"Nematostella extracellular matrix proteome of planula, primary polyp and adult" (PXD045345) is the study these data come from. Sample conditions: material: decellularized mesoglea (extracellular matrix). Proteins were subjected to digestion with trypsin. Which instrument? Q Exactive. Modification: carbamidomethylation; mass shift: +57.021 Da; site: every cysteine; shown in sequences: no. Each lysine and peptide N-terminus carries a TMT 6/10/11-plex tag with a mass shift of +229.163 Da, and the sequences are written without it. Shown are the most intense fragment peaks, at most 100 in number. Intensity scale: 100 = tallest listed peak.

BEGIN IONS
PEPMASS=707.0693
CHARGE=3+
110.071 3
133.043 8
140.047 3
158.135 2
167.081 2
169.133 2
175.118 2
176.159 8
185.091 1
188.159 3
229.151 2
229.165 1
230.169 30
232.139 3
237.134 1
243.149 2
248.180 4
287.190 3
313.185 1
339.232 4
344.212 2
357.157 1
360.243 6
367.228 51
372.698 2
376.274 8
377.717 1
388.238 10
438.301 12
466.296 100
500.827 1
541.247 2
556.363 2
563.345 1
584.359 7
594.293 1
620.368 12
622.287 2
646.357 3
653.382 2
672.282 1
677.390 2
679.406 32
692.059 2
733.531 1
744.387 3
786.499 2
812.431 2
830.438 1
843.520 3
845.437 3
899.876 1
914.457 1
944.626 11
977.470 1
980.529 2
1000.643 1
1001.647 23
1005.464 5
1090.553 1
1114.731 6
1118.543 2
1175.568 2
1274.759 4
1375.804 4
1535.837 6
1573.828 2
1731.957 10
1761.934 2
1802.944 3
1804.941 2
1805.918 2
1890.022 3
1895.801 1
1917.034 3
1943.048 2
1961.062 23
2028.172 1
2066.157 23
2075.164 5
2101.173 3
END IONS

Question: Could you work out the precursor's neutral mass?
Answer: 2118.186 Da, from (m/z − 1.00728) × 3.

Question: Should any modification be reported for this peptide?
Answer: Negative.

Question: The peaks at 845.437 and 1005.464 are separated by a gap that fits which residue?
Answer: The residue mass of cysteine (C) with carbamidomethylation is 160.031, which matches the gap of 160.027.

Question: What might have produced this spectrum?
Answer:
  GTPVCTCIGPNKK (high)

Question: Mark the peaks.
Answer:
y1 376.274
y2 733.531
y4 944.626
y5 1001.647
y6 1114.731
y7 1274.759
y8 1375.804
y9 1535.837
y11 1731.957
b1 287.190
b2 388.238
b4 584.359
b5 744.387
b6 845.437
b7 1005.464
b8 1118.543
b9 1175.568
y8-H2O^2+ 679.406
a2 360.243
a4 556.363
a7 977.470
a8 1090.553
int. PVC 357.157
imm. C(cam) 133.043
cleaved tag 230.169

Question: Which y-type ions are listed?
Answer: y1, y2, y4, y5, y6, y7, y8, y9 and y11.